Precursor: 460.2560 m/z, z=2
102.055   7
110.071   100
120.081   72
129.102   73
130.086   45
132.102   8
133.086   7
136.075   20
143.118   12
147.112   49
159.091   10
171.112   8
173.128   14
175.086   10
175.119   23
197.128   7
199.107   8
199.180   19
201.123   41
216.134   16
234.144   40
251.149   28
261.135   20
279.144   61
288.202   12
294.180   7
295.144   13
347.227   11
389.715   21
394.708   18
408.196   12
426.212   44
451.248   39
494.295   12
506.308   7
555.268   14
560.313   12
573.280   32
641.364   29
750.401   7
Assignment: (fo)-IHFFLSK
How sure: 90%
Calculated mass: 918.4963 Da | Explained intensity: 78% | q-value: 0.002 | Protein match: Protein DEK (DEK, P35659) | Organism: Homo sapiens | Neutral mass: 918.497 Da | Residues whose order the peaks leave open: none
Peak assignments: 147.11 -> y1, 234.14 -> y2, 347.23 -> y3, 494.30 -> y4, 641.36 -> y5, 389.72 -> y6^2, 279.14 -> b2, 426.21 -> b3, 573.28 -> b4, 129.10 -> y1-H2O, 130.09 -> y1-NH3, 216.13 -> y2-H2O, 261.14 -> b2-H2O, 555.27 -> b4-H2O, 251.15 -> a2, 451.25 -> precursor-H2O^2, 173.13 -> int LS-CO, 201.12 -> int LS, 295.14 -> int FF, 110.07 -> imm(H), 120.08 -> imm(F)

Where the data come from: Sample species: Homo sapiens. Proteins were cut into peptides with trypsin. Which instrument and fragmentation? Q Exactive and HCD.